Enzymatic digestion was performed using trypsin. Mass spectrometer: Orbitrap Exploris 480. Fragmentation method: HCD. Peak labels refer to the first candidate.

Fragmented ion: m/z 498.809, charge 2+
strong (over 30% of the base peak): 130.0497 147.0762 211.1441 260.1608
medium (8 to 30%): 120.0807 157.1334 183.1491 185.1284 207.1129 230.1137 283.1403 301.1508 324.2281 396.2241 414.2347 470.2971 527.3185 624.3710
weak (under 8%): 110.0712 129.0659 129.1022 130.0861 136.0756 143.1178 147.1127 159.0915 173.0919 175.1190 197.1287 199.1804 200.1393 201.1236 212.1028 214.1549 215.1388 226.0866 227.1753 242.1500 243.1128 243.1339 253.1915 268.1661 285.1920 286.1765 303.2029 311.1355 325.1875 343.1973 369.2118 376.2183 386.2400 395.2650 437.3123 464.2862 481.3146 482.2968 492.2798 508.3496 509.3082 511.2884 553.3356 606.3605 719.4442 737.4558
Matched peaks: 147.08 -> y1, 260.16 -> y2, 470.30 -> y4, 185.13 -> b2, 286.18 -> b3, 414.23 -> b4, 527.32 -> b5, 624.37 -> b6, 737.46 -> b7, 129.07 -> y1-18, 130.05 -> y1-17, 242.15 -> y2-18, 243.13 -> y2-17, 268.17 -> b3-18, 396.22 -> b4-18, 509.31 -> b5-18, 606.36 -> b6-18, 719.44 -> b7-18, 157.13 -> a2, 386.24 -> a4, 173.09 -> AT internal, 183.15 -> IP-28 internal, 199.18 -> LL-28 internal, 211.14 -> IP internal, 212.10 -> TQ-18 internal, 227.18 -> LL internal, 230.11 -> TQ internal, 283.14 -> ATQ-18 internal, 301.15 -> ATQ internal, 324.23 -> IPL internal, 325.19 -> TQI-18 internal, 343.20 -> TQI internal, 437.31 -> IPLL internal
Peptide: IATQIPLLQ [99%]
Modified residues: none; Termini: one end was not made by the enzyme; Stretches of unproven order: I1-A2